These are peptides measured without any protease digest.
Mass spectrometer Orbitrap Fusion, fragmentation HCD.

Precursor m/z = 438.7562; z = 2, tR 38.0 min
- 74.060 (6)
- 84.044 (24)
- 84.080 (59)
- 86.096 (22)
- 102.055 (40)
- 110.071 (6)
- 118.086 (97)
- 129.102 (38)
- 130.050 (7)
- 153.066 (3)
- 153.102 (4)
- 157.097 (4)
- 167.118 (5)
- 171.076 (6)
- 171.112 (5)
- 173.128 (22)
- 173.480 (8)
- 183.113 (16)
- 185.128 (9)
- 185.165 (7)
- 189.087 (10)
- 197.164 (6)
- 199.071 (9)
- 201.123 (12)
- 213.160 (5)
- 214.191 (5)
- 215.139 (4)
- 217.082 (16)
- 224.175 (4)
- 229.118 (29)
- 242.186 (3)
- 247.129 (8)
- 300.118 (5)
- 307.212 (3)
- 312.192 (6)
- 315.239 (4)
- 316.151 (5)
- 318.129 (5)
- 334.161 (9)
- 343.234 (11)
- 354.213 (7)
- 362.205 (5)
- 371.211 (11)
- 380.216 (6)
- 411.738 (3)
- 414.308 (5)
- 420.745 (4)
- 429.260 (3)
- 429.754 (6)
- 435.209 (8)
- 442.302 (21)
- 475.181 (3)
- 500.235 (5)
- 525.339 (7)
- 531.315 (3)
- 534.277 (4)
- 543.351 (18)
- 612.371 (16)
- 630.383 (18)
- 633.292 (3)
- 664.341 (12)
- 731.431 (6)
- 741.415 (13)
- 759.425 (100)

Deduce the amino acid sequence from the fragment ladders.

The uncharged mass of the precursor at m/z 438.7562 (2+) is 875.498 Da.

The y series is read from the C-terminus and starts from water plus a proton (19.018):
y1 118.086: +99.068 = V
y2 247.129: +129.043 = E
y3 334.161: +87.032 = S
y4 435.209: +101.048 = T
y5 534.277: +99.068 = V
Taking the last y ion from MH+ leaves 342.23 = unidentified residues

Reading from the N-terminal end, the b series starts at a proton (1.007):
b2 242.186: +241.179 = perhaps K + L/I (order unknown)
b3 343.234: +101.048 = T
b4 442.302: +99.068 = V
b5 543.351: +101.049 = T
b6 630.383: +87.032 = S
b7 759.425: +129.042 = E
Remainder from the last b ion to MH+ minus water: 99.07 = V

Partial sequence: (241.179 Da)TVTSEV.

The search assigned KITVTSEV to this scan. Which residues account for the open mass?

241.179: KI, 241.179 by calculation
Its calculated mass is 875.496 Da, and the precursor gives 875.498.

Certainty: 0.99
Fragment ions: 74.060 (T immonium), 84.044 (E-H2O immonium), 84.080 (K-NH3 immonium), 86.096 (L/I immonium), 102.055 (E immonium), 118.086 (y1+), 171.076 (int(TS-H2O)), 173.128 (int(TV-CO)), 183.113 (int(TV-H2O)), 189.087 (int(TS)), 199.071 (int(SE-H2O)), 201.123 (int(TV)), 214.191 (a2+), 215.139 (int(IT)), 217.082 (int(SE)), 224.175 (b2-H2O+), 229.118 (y2-H2O+), 242.186 (b2+), 247.129 (y2+), 300.118 (int(TSE-H2O)), 315.239 (a3+), 316.151 (y3-H2O+), 318.129 (int(TSE)), 334.161 (y3+), 343.234 (b3+), 371.211 (b7-H2O++), 380.216 (b7++), 414.308 (a4+), 429.754 (p-H2O++), 435.209 (y4+), 442.302 (b4+), 525.339 (b5-H2O+), 534.277 (y5+), 543.351 (b5+), 612.371 (b6-H2O+), 630.383 (b6+), 731.431 (a7+), 741.415 (b7-H2O+), 759.425 (b7+)